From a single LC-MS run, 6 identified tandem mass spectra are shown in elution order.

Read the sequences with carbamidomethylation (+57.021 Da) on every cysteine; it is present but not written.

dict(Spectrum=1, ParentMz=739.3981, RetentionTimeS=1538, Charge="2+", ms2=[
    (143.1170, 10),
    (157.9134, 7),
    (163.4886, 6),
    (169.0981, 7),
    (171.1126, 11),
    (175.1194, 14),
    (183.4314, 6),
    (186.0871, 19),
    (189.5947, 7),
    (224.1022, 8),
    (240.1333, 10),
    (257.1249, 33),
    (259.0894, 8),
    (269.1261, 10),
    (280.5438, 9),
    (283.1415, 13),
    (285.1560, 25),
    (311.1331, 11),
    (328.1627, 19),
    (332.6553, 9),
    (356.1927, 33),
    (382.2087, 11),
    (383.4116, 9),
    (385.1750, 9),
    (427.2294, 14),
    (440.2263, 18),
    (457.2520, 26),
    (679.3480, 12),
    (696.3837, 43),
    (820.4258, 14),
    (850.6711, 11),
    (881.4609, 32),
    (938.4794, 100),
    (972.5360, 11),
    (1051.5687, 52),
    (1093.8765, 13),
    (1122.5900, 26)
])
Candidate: AVNAALGGGAPAAPAGGR (99%)
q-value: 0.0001; Order taken from the database: A1-V2, G8-A10, P11-A13, P14-G17
Annotation:
938.4794	y12
1051.5687	y13
696.3837	y8
356.1927	b4
257.1249	int NAA
881.4609	y11
457.2520	y5
1122.5900	y14
285.1560	b3
186.0871	int NA
440.2263	y5-NH3
427.2294	b5
175.1194	y1
283.1415	int GGAP
679.3480	y8-NH3
171.1126	b2
240.1333	int APA
143.1170	a2
169.0981	int AP

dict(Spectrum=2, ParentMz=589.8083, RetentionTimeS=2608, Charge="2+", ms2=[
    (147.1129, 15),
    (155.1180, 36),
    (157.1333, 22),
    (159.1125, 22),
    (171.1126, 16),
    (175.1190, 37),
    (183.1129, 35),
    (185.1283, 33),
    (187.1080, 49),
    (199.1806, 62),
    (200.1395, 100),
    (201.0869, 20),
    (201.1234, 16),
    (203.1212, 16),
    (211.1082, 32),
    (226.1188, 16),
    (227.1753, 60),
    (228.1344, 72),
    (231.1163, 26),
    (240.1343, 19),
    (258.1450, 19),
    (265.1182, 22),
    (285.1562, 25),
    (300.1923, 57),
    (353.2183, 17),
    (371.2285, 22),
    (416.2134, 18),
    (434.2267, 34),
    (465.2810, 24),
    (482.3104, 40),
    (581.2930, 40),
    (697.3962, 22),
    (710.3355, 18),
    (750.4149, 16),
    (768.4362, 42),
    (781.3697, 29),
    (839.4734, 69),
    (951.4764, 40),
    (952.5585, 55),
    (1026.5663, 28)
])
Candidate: NLGLAEFGTEK (99%)
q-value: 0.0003; Order taken from the database: N1-L2, G8-E10
Annotation:
200.1395	a2
228.1344	b2
951.4764	y9
581.2930	y5
434.2267	y4
211.1082	b2-NH3
781.3697	y7
285.1562	b3
258.1450	y2-H2O
416.2134	y4-H2O
710.3355	y6
147.1129	y1

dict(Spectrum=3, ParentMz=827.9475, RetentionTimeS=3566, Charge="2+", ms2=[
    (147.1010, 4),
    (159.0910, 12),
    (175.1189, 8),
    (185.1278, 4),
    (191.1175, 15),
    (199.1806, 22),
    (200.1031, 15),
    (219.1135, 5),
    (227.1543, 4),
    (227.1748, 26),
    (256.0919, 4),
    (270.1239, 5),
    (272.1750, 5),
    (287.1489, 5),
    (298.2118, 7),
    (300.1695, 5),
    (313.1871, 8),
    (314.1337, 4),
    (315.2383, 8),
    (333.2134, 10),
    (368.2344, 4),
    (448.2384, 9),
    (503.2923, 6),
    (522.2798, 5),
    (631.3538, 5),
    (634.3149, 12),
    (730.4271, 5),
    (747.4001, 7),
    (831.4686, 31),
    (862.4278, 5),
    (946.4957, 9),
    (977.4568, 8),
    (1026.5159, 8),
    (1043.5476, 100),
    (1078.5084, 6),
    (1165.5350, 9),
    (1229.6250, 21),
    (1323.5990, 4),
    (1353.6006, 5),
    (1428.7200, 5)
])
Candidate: LLAQWPDTVQNTLR (99%)
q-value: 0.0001; Order taken from the database: N11-L13
Annotation:
1043.5476	y9
831.4686	y7
227.1748	b2
199.1806	a2
1229.6250	y10
200.1031	int AQ
159.0910	W immonium
946.4957	y8
175.1189	y1
1026.5159	y9-NH3
313.1871	int LAQ
298.2118	b3
503.2923	y4
631.3538	y5
522.2798	y9++
1428.7200	y12
730.4271	y6
314.1337	int PDT
185.1278	int LA

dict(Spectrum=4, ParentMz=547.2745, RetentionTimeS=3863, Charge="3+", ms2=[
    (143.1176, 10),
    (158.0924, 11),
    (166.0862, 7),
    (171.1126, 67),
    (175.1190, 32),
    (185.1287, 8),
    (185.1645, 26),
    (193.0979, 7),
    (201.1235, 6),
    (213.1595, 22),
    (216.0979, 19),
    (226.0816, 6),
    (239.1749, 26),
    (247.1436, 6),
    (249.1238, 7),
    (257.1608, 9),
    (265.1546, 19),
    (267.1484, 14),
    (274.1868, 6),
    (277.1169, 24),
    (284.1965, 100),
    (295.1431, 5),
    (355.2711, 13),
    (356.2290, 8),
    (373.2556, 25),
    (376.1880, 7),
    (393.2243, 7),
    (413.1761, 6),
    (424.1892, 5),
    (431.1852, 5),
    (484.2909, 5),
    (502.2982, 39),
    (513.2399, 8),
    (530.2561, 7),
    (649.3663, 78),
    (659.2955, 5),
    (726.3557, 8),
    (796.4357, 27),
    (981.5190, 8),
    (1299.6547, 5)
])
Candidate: TNTNVENAFFEVVR (99%)
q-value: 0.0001; Order taken from the database: T1-N2, T3-N4, N7-A8
Annotation:
649.3663	y5
502.2982	y4
175.1190	y1
796.4357	y6
373.2556	y3
277.1169	int FE
216.0979	b2
267.1484	int FF-CO
158.0924	y1-NH3
257.1608	y2-NH3
356.2290	y3-NH3
981.5190	y8
249.1238	int FE-CO
376.1880	int FEV
530.2561	b5
413.1761	b4-H2O
274.1868	y2
424.1892	int FFE
431.1852	b4
484.2909	y4-H2O
659.2955	b6
295.1431	int FF

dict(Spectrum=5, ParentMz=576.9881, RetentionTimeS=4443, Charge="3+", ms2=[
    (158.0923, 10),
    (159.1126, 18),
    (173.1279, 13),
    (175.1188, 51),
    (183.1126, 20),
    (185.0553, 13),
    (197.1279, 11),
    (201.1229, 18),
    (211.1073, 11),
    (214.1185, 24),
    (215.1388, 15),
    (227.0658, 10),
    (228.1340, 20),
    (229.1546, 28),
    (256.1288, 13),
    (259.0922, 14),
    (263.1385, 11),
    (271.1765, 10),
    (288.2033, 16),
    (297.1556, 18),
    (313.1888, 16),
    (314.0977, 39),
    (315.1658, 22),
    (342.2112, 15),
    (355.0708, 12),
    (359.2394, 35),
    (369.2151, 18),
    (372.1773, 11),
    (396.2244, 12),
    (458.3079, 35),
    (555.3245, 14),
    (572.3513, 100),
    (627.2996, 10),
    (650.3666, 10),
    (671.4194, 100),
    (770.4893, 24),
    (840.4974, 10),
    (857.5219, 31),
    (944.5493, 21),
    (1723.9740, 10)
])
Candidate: LNSVEELSSVVNVAIR (99%)
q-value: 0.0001; Order taken from the database: L1-N2, V4-L7
Annotation:
671.4194	y6
572.3513	y5
175.1188	y1
359.2394	y3
458.3079	y4
857.5219	y8
214.1185	int VN
770.4893	y7
315.1658	b3
944.5493	y9
183.1126	int LS-H2O
228.1340	b2
201.1229	int LS
297.1556	b3-H2O
288.2033	y2
313.1888	int VVN
342.2112	y3-NH3
259.0922	int EE
555.3245	y5-NH3
173.1279	int LS-CO
396.2244	b4-H2O
372.1773	int EEL
211.1073	b2-NH3
271.1765	y2-NH3
840.4974	y8-NH3
158.0923	y1-NH3

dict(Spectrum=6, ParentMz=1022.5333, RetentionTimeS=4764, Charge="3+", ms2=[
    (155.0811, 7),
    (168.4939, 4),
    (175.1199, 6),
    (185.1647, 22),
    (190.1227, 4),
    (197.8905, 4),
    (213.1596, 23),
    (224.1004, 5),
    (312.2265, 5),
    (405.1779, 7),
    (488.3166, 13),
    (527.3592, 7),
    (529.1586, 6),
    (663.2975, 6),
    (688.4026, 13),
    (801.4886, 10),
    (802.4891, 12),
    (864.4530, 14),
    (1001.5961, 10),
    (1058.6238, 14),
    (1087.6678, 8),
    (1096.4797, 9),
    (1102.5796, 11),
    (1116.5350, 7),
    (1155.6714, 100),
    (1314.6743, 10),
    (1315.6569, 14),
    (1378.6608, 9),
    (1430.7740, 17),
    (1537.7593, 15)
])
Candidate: VLVESAAGHPADFAGGGVSSTPGSILAELVTR (90%)
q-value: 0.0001; Order taken from the database: V1-L2, E4-H9, P10-V18, S19-T21, S24-I25, A27-E28, L29-T31
Annotation:
1155.6714	y11
213.1596	b2
185.1647	a2
1430.7740	y14
864.4530	b9
1058.6238	y10
688.4026	y6
488.3166	y4
1001.5961	y9
801.4886	y7
155.0811	int PG
405.1779	int ADFA
175.1199	y1
312.2265	b3

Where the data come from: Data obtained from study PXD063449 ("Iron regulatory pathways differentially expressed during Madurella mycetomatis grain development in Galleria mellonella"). This sample is of Madurella mycetomatis origin. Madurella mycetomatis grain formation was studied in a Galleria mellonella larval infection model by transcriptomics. Experimental condition: strain: MM55; material: mycelia; treatment: iron limitation; time: 7 days; medium: iron-deplete yeast nitrogen base with glucose and glutamine, pH 6.5; extract: SDS lysate, FASP tryptic digest. Cleaved with trypsin. The instrument in this experiment was Q Exactive; ions were fragmented by HCD.